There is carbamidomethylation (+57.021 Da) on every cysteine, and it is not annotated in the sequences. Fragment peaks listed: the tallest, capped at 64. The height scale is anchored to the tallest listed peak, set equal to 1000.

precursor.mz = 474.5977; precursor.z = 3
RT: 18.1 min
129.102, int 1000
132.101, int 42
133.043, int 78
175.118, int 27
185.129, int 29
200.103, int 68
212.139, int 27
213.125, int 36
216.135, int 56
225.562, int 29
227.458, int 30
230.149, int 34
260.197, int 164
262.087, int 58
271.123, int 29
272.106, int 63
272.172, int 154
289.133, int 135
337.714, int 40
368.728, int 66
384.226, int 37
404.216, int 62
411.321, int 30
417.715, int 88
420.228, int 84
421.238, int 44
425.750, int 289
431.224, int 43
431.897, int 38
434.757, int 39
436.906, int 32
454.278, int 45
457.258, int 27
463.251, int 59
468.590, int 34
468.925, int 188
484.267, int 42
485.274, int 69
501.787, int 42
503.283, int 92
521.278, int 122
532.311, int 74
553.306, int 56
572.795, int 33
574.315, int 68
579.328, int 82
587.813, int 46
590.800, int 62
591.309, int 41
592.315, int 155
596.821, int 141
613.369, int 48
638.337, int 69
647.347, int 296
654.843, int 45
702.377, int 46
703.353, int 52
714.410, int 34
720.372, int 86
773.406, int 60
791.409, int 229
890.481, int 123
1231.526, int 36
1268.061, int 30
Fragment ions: 132.101 y1 +L | 260.197 y2 +K | 420.228 y3 +C | 521.278 y4 +T | 592.315 y5 +A | 720.372 y6 +Q | 791.409 y7 +A | 890.481 y8 +V | 553.306 y10^2 +SK | 596.821 y11^2 +S | 647.347 y12^2 +T | 431.897 y12^3 | 230.149 b2 +KT | 404.216 b4 +SS | 532.311 b5 +K | 501.787 b10^2 | 703.353 y6-NH3 | 773.406 y7-H2O | 587.813 y11-H2O^2 | 638.337 y12-H2O^2 | 212.139 b2-H2O | 213.125 b2-NH3 | 613.369 b6-H2O | 572.795 b11-H2O^2 | 468.590 parent-H2O^3 | 468.925 parent-NH3^3 | 200.103 int(AQ) | 216.135 int(SK) | 262.087 int(TC) | 289.133 int(CK) | 133.043 imm. C(cam)
Candidate: KTSSKVAQATCKL
Est. probability: 0.99
Modifications: only the fixed ones | Formula: C59H108N18O20S | Calculated monoisotopic mass: 1420.7708 Da | Precursor mass error: +0.3 ppm | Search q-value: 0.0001 | Neutral mass: 1420.771 Da

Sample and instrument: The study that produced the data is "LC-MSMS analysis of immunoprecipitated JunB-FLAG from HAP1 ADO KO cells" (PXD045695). The origin of the sample is Homo sapiens. Enzymatic digestion was performed using trypsin. Tandem mass spectra were obtained on Orbitrap Eclipse by means of HCD fragmentation.